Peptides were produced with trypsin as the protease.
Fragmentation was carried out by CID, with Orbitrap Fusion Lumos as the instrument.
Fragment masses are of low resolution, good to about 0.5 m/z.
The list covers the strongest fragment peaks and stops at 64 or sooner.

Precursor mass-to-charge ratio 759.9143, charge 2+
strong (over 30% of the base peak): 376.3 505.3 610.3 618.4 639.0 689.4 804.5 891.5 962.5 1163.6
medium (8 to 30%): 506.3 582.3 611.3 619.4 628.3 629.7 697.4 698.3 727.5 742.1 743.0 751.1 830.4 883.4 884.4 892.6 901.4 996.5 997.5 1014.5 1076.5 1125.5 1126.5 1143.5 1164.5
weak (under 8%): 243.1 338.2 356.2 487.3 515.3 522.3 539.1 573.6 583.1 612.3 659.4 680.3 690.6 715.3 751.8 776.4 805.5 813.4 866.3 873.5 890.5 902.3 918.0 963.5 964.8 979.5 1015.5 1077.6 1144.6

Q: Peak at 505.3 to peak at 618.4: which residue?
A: The gap is 113.1, which matches leucine or isoleucine (L/I), residue mass 113.1.

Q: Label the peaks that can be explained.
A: 376.3 = y1, 505.3 = y2, 618.4 = y3, 689.4 = y4, 804.5 = y5, 891.5 = y6, 962.5 = y7, 1076.5 = y8, 1163.6 = y9, 582.3 = y9 2+, 639.0 = y10 2+, 243.1 = b2, 356.2 = b3, 628.3 = b6, 715.3 = b7, 830.4 = b8, 901.4 = b9, 1014.5 = b10, 1143.5 = b11, 487.3 = y2-H2O, 338.2 = b3-H2O, 610.3 = b6-H2O, 697.4 = b7-H2O, 698.3 = b7-NH3, 813.4 = b8-NH3, 883.4 = b9-H2O, 996.5 = b10-H2O, 1125.5 = b11-H2O, 751.1 = precursor-H2O 2+, 506.3 = y2 iso1, 619.4 = y3 iso1, 690.6 = y4 iso1, 805.5 = y5 iso1, 892.6 = y6 iso1, 902.3 = b9 iso1, 963.5 = y7 iso1, 1015.5 = b10 iso1, 1077.6 = y8 iso1, 1144.6 = b11 iso1, 1164.5 = y9 iso1

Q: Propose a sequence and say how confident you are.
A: ELISNASDALEK(+229.16)
Confidence in the match: 99%